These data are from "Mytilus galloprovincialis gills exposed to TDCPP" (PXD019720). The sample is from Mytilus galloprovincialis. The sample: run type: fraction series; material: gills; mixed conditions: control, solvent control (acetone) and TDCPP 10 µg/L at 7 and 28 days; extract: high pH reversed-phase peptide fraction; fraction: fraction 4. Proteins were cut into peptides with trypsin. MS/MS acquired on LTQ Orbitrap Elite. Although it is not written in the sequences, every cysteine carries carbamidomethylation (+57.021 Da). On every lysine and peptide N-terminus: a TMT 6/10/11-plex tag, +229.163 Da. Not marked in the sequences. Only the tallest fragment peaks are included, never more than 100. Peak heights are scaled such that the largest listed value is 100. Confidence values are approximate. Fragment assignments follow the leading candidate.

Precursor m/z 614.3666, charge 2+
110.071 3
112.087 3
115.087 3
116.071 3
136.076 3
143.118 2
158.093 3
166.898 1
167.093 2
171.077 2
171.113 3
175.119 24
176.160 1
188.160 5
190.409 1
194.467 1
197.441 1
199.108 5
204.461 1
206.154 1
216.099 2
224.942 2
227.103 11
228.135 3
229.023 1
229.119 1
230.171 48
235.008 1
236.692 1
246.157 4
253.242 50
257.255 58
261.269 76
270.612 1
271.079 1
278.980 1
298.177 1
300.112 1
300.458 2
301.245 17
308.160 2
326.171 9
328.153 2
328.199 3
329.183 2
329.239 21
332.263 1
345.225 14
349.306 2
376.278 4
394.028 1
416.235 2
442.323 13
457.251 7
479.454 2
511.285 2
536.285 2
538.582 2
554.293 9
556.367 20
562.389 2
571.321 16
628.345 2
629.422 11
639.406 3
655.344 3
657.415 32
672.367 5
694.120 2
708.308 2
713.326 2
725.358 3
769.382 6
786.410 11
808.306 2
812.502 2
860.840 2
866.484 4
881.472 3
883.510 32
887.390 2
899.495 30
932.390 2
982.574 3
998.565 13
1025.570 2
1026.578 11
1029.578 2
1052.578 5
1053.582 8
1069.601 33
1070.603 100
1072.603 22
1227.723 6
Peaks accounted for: {"Imm-R-NH3": 112.087, "y1-NH3": 158.093, "y1": 175.119, "whole tag": 230.171, "y2": 246.157, "a1": 301.245, "int(PEV-H2O)": 308.160, "int(PEV)": 326.171, "int(TPE)": 328.153, "y3-NH3": 328.199, "int(LNT)": 329.183, "b1": 329.239, "y3": 345.225, "b2": 442.323, "y5-NH3": 554.293, "b3": 556.367, "y5": 571.321, "a4": 629.422, "b4-H2O": 639.406, "y6-NH3": 655.344, "b4": 657.415, "y6": 672.367, "y7-NH3": 769.382, "y7": 786.410, "b6-NH3": 866.484, "b6": 883.510, "y8": 899.495, "b7": 982.574, "prec": 1227.723}
Shortlist: {"VLNTPEVAR": "high"}
Chemical formula: C51[13C]4H95N14[15N]O16
Calculated mass: 1226.7186 Da
Bond coverage: 7 of 8
Stretches of unproven order: P5-E6